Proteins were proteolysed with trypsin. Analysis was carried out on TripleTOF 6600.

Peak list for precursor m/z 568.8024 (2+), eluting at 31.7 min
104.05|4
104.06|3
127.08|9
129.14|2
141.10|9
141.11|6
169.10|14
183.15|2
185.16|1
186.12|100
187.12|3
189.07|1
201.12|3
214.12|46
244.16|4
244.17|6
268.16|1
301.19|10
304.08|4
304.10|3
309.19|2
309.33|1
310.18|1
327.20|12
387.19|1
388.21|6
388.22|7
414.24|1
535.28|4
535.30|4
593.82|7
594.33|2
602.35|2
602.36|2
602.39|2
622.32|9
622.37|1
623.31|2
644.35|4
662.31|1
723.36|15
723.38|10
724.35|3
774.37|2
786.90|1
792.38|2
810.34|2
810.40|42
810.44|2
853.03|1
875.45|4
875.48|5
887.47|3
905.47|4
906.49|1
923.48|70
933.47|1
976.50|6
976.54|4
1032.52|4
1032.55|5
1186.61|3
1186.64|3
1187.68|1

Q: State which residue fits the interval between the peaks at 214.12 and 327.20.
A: The step is 113.08; leucine or isoleucine (L/I) has residue mass 113.08 and matches it.

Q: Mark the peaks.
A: y2 +PK 244.17 | y3 +G 301.19 | y4 +S 388.21 | y5 +F 535.28 | y6 +S 622.32 | y7 +T 723.36 | y8 +S 810.40 | y9 +L 923.48 | b2 +NV 214.12 | b3 +L 327.20 | y8-18 792.38 | y9-18 905.47 | b3-18 309.19 | b3-17 310.18 | a2 186.12 | int. LS 201.12 | y6 isotope 623.31 | y9-18 isotope 906.49

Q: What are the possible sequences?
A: NVLSTSFSGPK
Assignment confidence: 0.99
Other candidates: none found

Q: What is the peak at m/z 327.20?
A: m/z 327.20 represents b3, namely the first 3 residues (NVL), charge 1+.

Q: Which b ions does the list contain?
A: b2 and b3.